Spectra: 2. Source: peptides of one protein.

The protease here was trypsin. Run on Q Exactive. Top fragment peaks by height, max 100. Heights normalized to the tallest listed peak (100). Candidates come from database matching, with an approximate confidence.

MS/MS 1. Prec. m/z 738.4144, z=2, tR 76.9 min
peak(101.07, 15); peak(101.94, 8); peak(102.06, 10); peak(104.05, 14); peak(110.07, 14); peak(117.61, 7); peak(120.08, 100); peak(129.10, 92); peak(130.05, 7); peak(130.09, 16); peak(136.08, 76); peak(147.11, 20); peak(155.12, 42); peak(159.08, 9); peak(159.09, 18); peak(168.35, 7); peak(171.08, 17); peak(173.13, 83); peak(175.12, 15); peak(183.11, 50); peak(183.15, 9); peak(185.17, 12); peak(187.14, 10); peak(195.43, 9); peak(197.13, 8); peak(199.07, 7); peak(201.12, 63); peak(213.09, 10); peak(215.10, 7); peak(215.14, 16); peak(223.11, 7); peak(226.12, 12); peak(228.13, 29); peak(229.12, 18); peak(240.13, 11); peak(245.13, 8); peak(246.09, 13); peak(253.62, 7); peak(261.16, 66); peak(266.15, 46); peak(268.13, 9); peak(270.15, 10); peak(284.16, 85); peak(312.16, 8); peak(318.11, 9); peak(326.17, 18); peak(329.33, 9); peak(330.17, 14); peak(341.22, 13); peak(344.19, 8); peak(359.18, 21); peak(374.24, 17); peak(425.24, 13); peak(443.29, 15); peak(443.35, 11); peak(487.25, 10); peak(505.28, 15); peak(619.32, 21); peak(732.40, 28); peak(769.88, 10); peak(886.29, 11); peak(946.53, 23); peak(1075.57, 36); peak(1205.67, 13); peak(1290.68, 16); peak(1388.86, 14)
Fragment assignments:
  147.11 y1
  261.16 y2
  374.24 y3
  505.28 y4
  619.32 y5
  732.40 y6
  946.53 y8
  1075.57 y9
  201.12 b2
  129.10 y1-H2O
  130.09 y1-NH3
  183.11 b2-H2O
  284.16 b3-H2O
  173.13 a2
  312.16 internal TVE-H2O
  330.17 internal TVE
  341.22 internal LLN
  359.18 internal LNM
  102.06 imm E
  104.05 imm M
Putative peptide: LSTVETLLNMLNK [99%]

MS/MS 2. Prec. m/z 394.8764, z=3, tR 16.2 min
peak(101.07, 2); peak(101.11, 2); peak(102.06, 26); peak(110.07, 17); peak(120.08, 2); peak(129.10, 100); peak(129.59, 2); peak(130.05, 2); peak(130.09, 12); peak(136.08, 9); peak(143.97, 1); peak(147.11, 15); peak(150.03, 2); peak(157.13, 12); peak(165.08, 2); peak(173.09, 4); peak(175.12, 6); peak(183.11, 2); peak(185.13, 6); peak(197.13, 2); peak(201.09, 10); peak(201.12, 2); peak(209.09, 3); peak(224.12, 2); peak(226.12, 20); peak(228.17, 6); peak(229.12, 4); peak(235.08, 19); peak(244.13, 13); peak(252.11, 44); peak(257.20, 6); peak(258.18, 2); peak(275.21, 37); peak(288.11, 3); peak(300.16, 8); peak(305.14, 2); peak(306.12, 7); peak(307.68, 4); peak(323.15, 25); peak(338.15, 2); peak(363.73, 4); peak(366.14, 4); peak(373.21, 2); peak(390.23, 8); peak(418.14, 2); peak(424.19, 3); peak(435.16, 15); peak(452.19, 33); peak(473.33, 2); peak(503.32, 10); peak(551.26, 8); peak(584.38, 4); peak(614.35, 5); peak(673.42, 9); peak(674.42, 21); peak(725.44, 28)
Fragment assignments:
  147.11 y1
  275.21 y2
  390.23 y3
  503.32 y4
  252.11 b2
  323.15 b3
  452.19 b4
  551.26 b5
  129.10 y1-H2O
  130.09 y1-NH3
  257.20 y2-H2O
  258.18 y2-NH3
  129.59 y2-NH3(2+)
  307.68 y5-H2O(2+)
  235.08 b2-NH3
  305.14 b3-H2O
  306.12 b3-NH3
  435.16 b4-NH3
  224.12 a2
  424.19 a4
  173.09 internal AE-CO
  201.09 internal AE
  201.12 internal EV-CO
  229.12 internal EV
  244.13 internal DK
  300.16 internal AEV
  338.15 internal HAE
  101.11 imm K
  102.06 imm E
  110.07 imm H
Putative peptide: NHAEVELDKK [99%]

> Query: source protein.
Histidine ammonia-lyase (hutH, A0AAE6M7T2, Treponema phagedenis).

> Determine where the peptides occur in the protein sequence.
NHAEVELDKK (21-30), LSTVETLLNMLNK (116-128).

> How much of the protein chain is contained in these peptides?
4%, that is 23 of 513 residues.